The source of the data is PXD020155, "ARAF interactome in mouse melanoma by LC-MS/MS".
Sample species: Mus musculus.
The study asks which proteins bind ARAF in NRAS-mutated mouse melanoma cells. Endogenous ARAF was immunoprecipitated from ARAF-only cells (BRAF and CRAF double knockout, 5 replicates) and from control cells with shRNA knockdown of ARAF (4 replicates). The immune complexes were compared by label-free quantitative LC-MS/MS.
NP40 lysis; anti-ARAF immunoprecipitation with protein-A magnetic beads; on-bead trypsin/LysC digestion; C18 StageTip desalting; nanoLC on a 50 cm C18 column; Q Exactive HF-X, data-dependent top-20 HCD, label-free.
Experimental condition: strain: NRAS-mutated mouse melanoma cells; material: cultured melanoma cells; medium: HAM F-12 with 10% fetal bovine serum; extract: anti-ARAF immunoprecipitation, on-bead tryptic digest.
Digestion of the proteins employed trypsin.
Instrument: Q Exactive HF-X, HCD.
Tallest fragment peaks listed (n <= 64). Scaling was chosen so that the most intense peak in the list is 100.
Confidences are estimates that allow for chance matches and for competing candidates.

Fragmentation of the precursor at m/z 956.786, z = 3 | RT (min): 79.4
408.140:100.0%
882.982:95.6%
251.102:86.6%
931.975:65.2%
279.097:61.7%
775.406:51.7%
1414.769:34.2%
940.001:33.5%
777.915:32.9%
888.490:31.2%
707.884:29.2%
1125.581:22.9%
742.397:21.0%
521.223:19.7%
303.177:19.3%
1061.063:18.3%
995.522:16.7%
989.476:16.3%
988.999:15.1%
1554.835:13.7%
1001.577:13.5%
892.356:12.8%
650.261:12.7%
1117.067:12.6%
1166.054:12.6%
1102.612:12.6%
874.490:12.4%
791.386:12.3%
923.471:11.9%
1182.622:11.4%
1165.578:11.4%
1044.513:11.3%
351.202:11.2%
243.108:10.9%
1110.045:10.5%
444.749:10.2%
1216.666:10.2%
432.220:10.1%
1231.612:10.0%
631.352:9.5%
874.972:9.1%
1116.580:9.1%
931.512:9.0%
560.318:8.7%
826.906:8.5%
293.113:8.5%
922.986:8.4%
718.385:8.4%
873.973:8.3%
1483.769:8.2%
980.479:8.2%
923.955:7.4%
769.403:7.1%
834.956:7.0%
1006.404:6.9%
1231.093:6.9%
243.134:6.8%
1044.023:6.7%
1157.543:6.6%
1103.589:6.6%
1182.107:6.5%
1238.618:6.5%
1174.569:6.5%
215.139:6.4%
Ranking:
* DYEIENQNPLAS(ph)PTNTLLGSAKEQR (0.99)
Elemental formula: C118H191N34O47P | Monoisotopic mass: 2867.3338 Da | Cleavages seen: 19 of 24 | Protein's organism: Mus musculus | Observed mass: 2867.336 Da
Annotation:
408.140:100.0% = b3
882.982:95.6% = y17-H3PO4²⁺
251.102:86.6% = a2
931.975:65.2% = y17²⁺
279.097:61.7% = b2
775.406:51.7% = y7
1414.769:34.2% = y13
940.001:33.5% = y18-H3PO4²⁺
777.915:32.9% = y15-H3PO4²⁺
888.490:31.2% = y8
707.884:29.2% = y13²⁺
1125.581:22.9% = y21-H3PO4²⁺
742.397:21.0% = y14-H3PO4²⁺
521.223:19.7% = b4
303.177:19.3% = y2
1061.063:18.3% = y20-H3PO4²⁺
995.522:16.7% = ?
989.476:16.3% = ?
988.999:15.1% = y18²⁺
1554.835:13.7% = y15-H3PO4
1001.577:13.5% = y9
892.356:12.8% = b7
650.261:12.7% = b5
1117.067:12.6% = ?
1166.054:12.6% = y21-NH3²⁺
1102.612:12.6% = y10
874.490:12.4% = ?
791.386:12.3% = y14²⁺
923.471:11.9% = y17-NH3²⁺
1182.622:11.4% = ?
1165.578:11.4% = ?
1044.513:11.3% = y19-NH3²⁺
351.202:11.2% = ?
243.108:10.9% = NQ internal
1110.045:10.5% = y20²⁺
444.749:10.2% = y8²⁺
1216.666:10.2% = y11
432.220:10.1% = y3
1231.612:10.0% = ?
631.352:9.5% = y5
874.972:9.1% = ?
1116.580:9.1% = ?
931.512:9.0% = ?
560.318:8.7% = y4
826.906:8.5% = y15²⁺
293.113:8.5% = YE internal
922.986:8.4% = ?
718.385:8.4% = y6
873.973:8.3% = ?
1483.769:8.2% = y14-H3PO4
980.479:8.2% = y18-NH3²⁺
923.955:7.4% = ?
769.403:7.1% = ?
834.956:7.0% = ?
1006.404:6.9% = b8
1231.093:6.9% = y22²⁺
243.134:6.8% = EI internal
1044.023:6.7% = y19-H2O²⁺
1157.543:6.6% = ?
1103.589:6.6% = ?
1182.107:6.5% = y22-H3PO4²⁺
1238.618:6.5% = ?
1174.569:6.5% = y21²⁺
215.139:6.4% = TL internal